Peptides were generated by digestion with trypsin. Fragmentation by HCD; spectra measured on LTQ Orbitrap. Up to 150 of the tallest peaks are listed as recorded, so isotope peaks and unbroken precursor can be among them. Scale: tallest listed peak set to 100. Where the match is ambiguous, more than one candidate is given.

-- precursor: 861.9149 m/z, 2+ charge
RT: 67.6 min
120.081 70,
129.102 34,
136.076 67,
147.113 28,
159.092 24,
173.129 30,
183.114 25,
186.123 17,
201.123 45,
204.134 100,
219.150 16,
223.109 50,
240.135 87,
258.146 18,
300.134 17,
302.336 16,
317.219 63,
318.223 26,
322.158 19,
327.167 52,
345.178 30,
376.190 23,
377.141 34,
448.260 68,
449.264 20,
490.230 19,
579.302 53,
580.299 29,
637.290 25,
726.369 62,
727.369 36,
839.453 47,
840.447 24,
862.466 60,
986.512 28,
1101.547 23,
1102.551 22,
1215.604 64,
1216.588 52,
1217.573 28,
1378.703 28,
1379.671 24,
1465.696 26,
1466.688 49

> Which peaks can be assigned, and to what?
y(1) +K 147.11
y(2) +G 204.13
y(3) +L 317.22
y(4) +M 448.26
y(5) +M 579.30
y(6) +F 726.37
y(7) +L 839.45
y(8) +F 986.51
y(9) +D 1101.55
y(10) +N 1215.60
y(12) +SY 1465.70
b(3) +GSI 258.15
b(4) +S 345.18
y(1)-H2O 129.10
y(2)-H2O 186.12
b(3)-H2O 240.14
b(4)-H2O 327.17
b(5)-H2O 490.23
internal SI-CO 173.13
internal SI-H2O 183.11
internal SI 201.12
internal DFL 376.19
imm(F) 120.08
imm(Y) 136.08
y(3) isotope 318.22
y(4) isotope 449.26
y(6) isotope 727.37
y(9) isotope 1102.55

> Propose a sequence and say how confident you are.
GSISYNDFLFMMLGK 99%

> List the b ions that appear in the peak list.
b3 and b4.

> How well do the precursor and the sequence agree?
From the calculated m/z, 861.9151, an error of -0.3 ppm follows.

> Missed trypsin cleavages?
There are none.